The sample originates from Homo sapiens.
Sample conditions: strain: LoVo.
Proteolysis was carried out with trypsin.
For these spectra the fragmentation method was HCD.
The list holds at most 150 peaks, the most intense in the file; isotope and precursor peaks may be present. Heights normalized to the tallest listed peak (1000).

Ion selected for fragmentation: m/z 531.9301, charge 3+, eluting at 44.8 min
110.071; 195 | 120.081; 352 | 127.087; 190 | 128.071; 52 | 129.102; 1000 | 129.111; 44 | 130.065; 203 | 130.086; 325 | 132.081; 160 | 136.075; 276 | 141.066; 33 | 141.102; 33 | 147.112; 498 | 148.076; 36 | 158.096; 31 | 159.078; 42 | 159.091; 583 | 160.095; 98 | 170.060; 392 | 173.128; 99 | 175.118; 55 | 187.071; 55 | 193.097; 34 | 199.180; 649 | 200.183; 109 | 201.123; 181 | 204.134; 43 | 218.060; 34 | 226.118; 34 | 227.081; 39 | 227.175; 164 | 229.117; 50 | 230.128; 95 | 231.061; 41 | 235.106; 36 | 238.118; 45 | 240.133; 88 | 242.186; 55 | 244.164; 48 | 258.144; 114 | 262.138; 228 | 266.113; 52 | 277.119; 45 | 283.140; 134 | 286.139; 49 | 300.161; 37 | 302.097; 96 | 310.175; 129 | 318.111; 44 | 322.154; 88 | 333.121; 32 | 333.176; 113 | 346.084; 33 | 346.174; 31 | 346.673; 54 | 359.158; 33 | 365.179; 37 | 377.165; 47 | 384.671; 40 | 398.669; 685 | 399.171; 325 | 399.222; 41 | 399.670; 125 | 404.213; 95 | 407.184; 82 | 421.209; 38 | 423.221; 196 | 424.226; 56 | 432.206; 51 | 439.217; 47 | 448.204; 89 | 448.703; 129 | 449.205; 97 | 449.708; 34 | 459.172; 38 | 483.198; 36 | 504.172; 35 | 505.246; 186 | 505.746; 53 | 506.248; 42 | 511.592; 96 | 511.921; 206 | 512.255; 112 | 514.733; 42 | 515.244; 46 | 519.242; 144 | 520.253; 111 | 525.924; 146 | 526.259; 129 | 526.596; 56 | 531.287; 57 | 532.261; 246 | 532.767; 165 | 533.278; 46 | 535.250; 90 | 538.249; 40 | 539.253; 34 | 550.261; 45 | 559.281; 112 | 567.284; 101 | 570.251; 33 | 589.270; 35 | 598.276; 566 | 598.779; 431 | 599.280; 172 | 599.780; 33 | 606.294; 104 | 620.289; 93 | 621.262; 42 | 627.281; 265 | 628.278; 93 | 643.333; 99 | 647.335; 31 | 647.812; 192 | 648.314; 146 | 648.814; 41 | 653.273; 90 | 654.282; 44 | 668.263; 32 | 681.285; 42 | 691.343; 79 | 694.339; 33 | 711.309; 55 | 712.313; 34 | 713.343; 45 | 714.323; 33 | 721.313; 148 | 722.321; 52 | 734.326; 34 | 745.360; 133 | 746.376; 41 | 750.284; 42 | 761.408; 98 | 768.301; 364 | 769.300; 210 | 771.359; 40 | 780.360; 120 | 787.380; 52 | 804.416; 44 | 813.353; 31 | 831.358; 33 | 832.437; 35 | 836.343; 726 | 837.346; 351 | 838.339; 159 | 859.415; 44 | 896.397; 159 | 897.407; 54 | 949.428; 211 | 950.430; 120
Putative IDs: {"[Carbamyl]-QKVGELKDDDFEK": "98%"}
Modifications: carbamylation on the N-terminus
Theoretical neutral mass: 1592.7682 Da
Precursor mass error: +0.2 ppm
Share of listed intensity explained: 35%
Protein match: Dual specificity mitogen-activated protein kinase kinase 1 (MAP2K1, Q02750)
Residues: 58-70
Protein's organism: Homo sapiens
Precursor neutral mass: 1592.768 Da
Stretches of unproven order: Q1-K2, G4-E5, F11-E12
Marked peaks: y1 at 147.11 | y3 at 423.22 | y4 at 538.25 | y5 at 653.27 | y6 at 768.30 | y7 at 896.40 | y7++ at 448.70 | y8++ at 505.25 | y10++ at 598.28 | y11++ at 647.81 | y11+++ at 432.21 | b2 at 300.16 | y1-H2O at 129.10 | y1-NH3 at 130.09 | y2-H2O at 258.14 | y6-H2O at 750.28 | y10-H2O++ at 589.27 | b2-NH3 at 283.14 | b5-H2O at 567.28 | b9-NH3++ at 520.25 | precursor-H2O+++ at 525.92 | int. VGE at 286.14 | int. KDD at 359.16 | int. VGEL at 399.22 | F immonium at 120.08 | y3 13C at 424.23 | y7++ 13C at 449.21 | y7++ 13C2 at 449.71 | y8++ 13C at 505.75 | y8++ 13C2 at 506.25 | precursor-H2O+++ 13C at 526.26 | precursor-H2O+++ 13C2 at 526.60 | y10++ 13C at 598.78 | y10++ 13C2 at 599.28 | y10++ 13C3 at 599.78 | y11++ 13C at 648.31 | y11++ 13C2 at 648.81 | y5 13C at 654.28 | y6 13C at 769.30 | y7 13C at 897.41